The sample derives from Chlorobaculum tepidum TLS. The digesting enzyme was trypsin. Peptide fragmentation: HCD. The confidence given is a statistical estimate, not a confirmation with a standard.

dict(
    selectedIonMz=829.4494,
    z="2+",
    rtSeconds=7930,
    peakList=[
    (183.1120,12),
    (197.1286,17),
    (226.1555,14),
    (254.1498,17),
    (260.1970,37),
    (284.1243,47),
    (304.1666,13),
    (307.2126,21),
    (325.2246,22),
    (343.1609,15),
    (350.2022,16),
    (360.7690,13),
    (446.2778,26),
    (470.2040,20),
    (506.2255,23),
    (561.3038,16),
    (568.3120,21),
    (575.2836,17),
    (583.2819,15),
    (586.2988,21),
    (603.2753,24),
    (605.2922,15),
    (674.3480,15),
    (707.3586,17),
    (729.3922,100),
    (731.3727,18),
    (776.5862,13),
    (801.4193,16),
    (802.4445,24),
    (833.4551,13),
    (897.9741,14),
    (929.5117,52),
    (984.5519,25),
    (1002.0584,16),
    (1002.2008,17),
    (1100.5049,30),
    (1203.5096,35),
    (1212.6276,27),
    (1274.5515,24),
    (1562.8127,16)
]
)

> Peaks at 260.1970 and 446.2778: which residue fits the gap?
A difference of 186.0808 is observed; it matches tryptophan (W), residue mass 186.0793.

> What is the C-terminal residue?
K, lysine.

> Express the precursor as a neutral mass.
It is 1656.884 Da, since (m/z − 1.00728) × 2 gives that value.

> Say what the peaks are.
260.1970  y2
446.2778  y3
561.3038  y4
729.3922  y6
226.1555  b2
325.2246  b3
568.3120  b6
731.3727  b7
929.5117  b9
1212.6276  b12
307.2126  b3-18
254.1498  internal-PVG
284.1243  internal-PAD
343.1609  internal-VGGE
470.2040  internal-PADW
603.2753  internal-PVGGEY

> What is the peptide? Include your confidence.
1) KPVGGEYVVPADWLK (near certain, 99%)